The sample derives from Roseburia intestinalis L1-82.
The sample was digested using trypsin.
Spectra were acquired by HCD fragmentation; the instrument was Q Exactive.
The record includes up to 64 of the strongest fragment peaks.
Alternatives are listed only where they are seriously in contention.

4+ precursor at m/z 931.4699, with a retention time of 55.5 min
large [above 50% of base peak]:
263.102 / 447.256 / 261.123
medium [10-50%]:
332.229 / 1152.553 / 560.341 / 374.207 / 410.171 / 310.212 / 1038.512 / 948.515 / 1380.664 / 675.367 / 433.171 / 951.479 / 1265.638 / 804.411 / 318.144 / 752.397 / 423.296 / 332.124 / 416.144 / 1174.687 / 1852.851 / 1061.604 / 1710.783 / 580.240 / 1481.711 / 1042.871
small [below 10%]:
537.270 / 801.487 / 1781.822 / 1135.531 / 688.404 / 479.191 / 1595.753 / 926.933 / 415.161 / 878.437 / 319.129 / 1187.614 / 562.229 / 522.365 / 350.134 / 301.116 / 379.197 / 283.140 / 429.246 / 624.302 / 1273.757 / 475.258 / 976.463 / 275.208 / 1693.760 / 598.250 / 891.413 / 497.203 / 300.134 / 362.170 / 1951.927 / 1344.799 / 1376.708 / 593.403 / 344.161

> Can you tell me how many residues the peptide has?
33 amino acid residues.

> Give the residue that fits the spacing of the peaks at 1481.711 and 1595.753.
Spacing 114.042 -> asparagine (N), residue mass 114.043.

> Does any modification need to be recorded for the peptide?
Yes. Present: deamidation on N30.

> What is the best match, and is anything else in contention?
FDFSTPYIYSKPVLIVAADNTDINSFEDIN[Deamidated]GKK [0.99]

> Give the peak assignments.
{"263.102": "b2", "447.256": "y4", "261.123": "internal-PY", "332.229": "y3", "1152.553": "y10", "560.341": "y5", "374.207": "internal-PYI", "410.171": "b3", "310.212": "internal-PVL", "1038.512": "y9", "1380.664": "y12", "675.367": "y6", "951.479": "y8", "1265.638": "y11", "804.411": "y7", "752.397": "internal-PYIYSK", "423.296": "internal-PVLI", "332.124": "internal-DFS-H2O", "1852.851": "y17", "1710.783": "y15", "580.240": "b5-H2O", "1481.711": "y13", "537.270": "internal-PYIY", "1781.822": "y16", "1135.531": "y10-NH3", "479.191": "b4-H2O", "1595.753": "y14", "926.933": "y17++", "1187.614": "y22++", "522.365": "internal-PVLIV", "350.134": "internal-DFS", "301.116": "internal-ADN", "379.197": "internal-YSK", "429.246": "y4-H2O", "624.302": "internal-PYIYS", "475.258": "internal-TPYI", "976.463": "y18++", "275.208": "y2", "1693.760": "y15-NH3", "598.250": "b5", "891.413": "y16++", "497.203": "b4", "362.170": "internal-TPY", "1951.927": "y18", "1376.708": "y25++", "593.403": "internal-PVLIVA", "344.161": "internal-TPY-H2O"}